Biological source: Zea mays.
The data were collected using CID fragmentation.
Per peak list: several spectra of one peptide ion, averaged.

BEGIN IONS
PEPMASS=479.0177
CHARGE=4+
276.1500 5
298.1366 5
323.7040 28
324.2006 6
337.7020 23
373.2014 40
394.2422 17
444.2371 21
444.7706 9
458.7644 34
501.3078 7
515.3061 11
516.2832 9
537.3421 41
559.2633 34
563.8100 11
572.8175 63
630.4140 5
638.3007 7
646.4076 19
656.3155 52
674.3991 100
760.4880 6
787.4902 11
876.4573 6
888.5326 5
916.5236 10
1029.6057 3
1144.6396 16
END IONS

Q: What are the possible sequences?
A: LRPLGHLELDLPDAPEK
Assignment confidence: confident

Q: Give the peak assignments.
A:
276.1500	y2
298.1366	internal APE
337.7020	b6(2+)
373.2014	y3
394.2422	b7(2+)
444.2371	y4
458.7644	b8(2+)
515.3061	b9(2+)
537.3421	b5
559.2633	y5
563.8100	b10-18(2+)
572.8175	b10(2+)
638.3007	y6-18
646.4076	a6
656.3155	y6
674.3991	b6
787.4902	b7
888.5326	a8
916.5236	b8
1029.6057	b9
1144.6396	b10